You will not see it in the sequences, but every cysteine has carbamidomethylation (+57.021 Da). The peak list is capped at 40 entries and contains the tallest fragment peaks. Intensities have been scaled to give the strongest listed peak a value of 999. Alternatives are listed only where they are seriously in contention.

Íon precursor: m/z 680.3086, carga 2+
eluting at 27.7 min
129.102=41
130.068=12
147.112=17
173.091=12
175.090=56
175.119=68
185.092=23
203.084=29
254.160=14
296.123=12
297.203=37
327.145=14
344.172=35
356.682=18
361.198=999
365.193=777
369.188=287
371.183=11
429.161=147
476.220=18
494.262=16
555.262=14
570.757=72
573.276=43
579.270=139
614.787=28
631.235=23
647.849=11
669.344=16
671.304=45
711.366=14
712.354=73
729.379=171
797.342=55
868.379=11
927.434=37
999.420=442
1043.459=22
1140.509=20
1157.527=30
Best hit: MAPSEDPRDWR (prob. 95%)
Modifications: none
Theoretical neutral mass: 1358.6037 Da
Mass error: -0.8 ppm
Intensity explained: 91%
Observed mass: 1358.603 Da
Order taken from the database: P3-D6, P7-R8
Ion assignments: 361.198 y2+, 365.193 y5++, 999.420 b9+, 369.188 DPR internal, 729.379 y5+, 429.161 PSED internal, 579.270 y9++, 712.354 y5-NH3+, 570.757 y9-NH3++, 175.119 y1+, 175.090 a2+, 671.304 prec-H2O++, 344.172 y2-NH3+, 1157.527 y9+, 203.084 b2+, 614.787 y10++, 631.235 b6+, 185.092 PS internal, 1043.459 y8-NH3+, 1140.509 y9-NH3+, 476.220 y3+, 356.682 y5-NH3++, 254.160 PR internal, 711.366 y5-H2O+

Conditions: Sample conditions: run type: standard. MS/MS fragmentation: HCD. The peptides are synthetic standards.